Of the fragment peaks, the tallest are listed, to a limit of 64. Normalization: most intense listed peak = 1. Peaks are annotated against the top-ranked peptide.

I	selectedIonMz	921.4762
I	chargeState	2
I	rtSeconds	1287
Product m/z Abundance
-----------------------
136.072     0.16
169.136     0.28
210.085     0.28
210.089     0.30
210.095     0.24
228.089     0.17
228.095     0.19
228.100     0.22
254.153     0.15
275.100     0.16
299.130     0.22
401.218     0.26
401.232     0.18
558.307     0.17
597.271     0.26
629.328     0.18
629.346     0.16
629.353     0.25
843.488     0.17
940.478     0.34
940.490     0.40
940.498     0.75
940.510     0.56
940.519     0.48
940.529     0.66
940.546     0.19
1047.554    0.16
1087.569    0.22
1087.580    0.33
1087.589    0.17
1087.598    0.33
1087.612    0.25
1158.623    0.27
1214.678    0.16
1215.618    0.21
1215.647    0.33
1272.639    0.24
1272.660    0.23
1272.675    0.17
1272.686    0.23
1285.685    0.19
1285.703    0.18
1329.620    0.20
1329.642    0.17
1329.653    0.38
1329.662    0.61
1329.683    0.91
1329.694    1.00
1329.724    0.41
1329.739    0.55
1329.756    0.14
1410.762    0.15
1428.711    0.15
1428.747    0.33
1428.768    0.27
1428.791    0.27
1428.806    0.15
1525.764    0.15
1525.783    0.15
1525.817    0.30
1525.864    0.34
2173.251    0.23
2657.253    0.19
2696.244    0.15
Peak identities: b3-H2O (228.100), int PVG (254.153), b4-H2O (299.130), y3 (401.218), y5 (629.328), y8 (940.510), y9 (1087.580), y10 (1158.623), y11 (1215.647), y12 (1272.660), y13 (1329.683), y14-H2O (1410.762), y14 (1428.747), y15 (1525.817)
Match: GSTAPVGGGAFPTIVEREP [almost certain]
Monoisotopic mass: 1840.9319 Da | Explained intensity: 24% | Bonds covered: 10 of 18 | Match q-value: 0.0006 | Protein match: Protein disulfide-isomerase A6 (PDIA6, Q15084) | Protein positions: 393-411 | Observed mass: 1840.938 Da | Order not fixed by the main ion series: G1-A4, P12-I14, V15-E16, R17-P19

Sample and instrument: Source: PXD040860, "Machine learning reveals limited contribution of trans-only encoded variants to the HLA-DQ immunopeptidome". Sample: Homo sapiens. Sample details: run type: fraction series; strain: IHW09090; material: HLA-homozygous B lymphoblastoid cells; medium: RPMI with 15% fetal bovine serum and sodium pyruvate; extract: HLA-DQ-bound peptides (SPVL3 antibody affinity eluate); fraction: RP-HPLC fraction 22. Measurement was carried out with no protease digestion. Instrument: TripleTOF 5600.